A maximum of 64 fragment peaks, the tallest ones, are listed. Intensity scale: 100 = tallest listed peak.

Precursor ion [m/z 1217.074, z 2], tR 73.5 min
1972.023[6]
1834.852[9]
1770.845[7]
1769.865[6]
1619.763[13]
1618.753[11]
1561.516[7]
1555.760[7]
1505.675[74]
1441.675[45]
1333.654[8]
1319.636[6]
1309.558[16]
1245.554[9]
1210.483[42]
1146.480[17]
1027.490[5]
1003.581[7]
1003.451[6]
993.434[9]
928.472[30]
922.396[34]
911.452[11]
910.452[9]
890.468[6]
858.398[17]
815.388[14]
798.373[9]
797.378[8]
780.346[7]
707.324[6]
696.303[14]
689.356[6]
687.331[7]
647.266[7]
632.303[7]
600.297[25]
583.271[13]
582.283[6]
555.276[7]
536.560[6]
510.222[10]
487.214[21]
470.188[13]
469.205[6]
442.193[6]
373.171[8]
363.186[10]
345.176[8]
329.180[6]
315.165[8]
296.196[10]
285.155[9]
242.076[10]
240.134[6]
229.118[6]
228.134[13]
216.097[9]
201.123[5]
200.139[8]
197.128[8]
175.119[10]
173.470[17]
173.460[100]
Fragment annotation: 363.19 is y3 +SEK; 510.22 is y4 +M(+15.99); 696.30 is y5 +W; 922.40 is y7 +PE; 993.43 is y8 +A; 1210.48 is y10 +GC(+57.02); 1309.56 is y11 +V; 1505.68 is y13 +PV; 1618.75 is y14 +L; 373.17 is b4; 487.21 is b5 +N; 600.30 is b6 +I; 687.33 is b7 +S; 815.39 is b8 +Q; 928.47 is b9 +L; 345.18 is y3-H2O; 632.30 is y5-CH4SO; 858.40 is y7-CH4SO; 1146.48 is y10-CH4SO; 1245.55 is y11-CH4SO; 1441.68 is y13-CH4SO; 242.08 is b3-H2O; 469.21 is b5-H2O; 470.19 is b5-NH3; 582.28 is b6-H2O; 583.27 is b6-NH3; 797.38 is b8-H2O; 911.45 is b9-NH3; 197.13 is internal-PV; 200.14 is internal-LN-CO; 201.12 is internal-IS; 216.10 is internal-SQ; 228.13 is internal-LN; 285.16 is internal-GLN; 296.20 is internal-PVV; 315.17 is internal-NIS; 329.18 is internal-ISQ; 1619.76 is y14 13C
Assignment: DSGLNISQLPVVGC(+57.02)APEWM(+15.99)SEK (prob. 99%)
Elemental formula: C104H165N27O36S2 | Calculated mass: 2432.1352 Da | Cleavages seen: 13 of 21 | Order not fixed by the main ion series: D1-L4, P10-V11, G13-C14, P16-E17, S20-K22

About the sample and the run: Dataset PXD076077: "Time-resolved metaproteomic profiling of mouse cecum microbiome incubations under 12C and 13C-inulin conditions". The proteins underwent trypsin digestion. Measured on Orbitrap Fusion (HCD).